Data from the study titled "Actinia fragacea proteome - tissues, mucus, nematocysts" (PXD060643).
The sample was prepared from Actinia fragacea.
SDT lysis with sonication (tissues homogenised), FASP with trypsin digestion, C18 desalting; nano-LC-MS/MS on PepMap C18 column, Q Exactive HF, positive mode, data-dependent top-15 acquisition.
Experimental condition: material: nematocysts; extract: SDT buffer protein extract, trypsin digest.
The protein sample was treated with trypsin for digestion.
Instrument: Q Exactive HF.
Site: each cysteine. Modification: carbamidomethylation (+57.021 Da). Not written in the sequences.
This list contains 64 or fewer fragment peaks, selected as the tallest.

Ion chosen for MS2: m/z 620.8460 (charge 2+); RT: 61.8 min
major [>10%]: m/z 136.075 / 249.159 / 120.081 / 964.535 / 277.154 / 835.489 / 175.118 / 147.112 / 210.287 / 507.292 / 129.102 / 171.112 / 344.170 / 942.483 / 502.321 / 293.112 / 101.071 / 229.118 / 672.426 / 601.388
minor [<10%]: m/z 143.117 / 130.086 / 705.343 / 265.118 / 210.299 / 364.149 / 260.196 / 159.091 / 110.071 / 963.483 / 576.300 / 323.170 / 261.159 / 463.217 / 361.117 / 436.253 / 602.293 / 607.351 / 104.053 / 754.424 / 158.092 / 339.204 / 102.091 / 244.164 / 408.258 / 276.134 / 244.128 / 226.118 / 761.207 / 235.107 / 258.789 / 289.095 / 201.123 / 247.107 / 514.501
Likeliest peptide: LYEYAVELIK
How sure: 99%
Chemical formula: C60H93N11O17; Theoretical neutral mass: 1239.6751 Da; Precursor mass error: +1.9 ppm; Source protein: Probable glutamine--tRNA ligase (LOC116306845, A0A6P8J047); Protein positions: 373-382; Observed mass: 1239.677 Da; Order taken from the database: L1-Y2, E7-L8
Ion assignments: 129.102 y1-18 | 130.086 y1-17 | 136.075 immonium Y | 143.117 internal AV-28 | 147.112 y1 | 171.112 internal AV | 201.123 internal VE-28 | 229.118 internal VE | 235.107 internal YA | 249.159 a2 | 260.196 y2 | 265.118 internal YE-28 | 277.154 b2 | 293.112 internal YE | 364.149 internal EYA | 463.217 internal EYAV | 502.321 y4 | 601.388 y5 | 672.426 y6 | 835.489 y7 | 963.483 b8-18 | 964.535 y8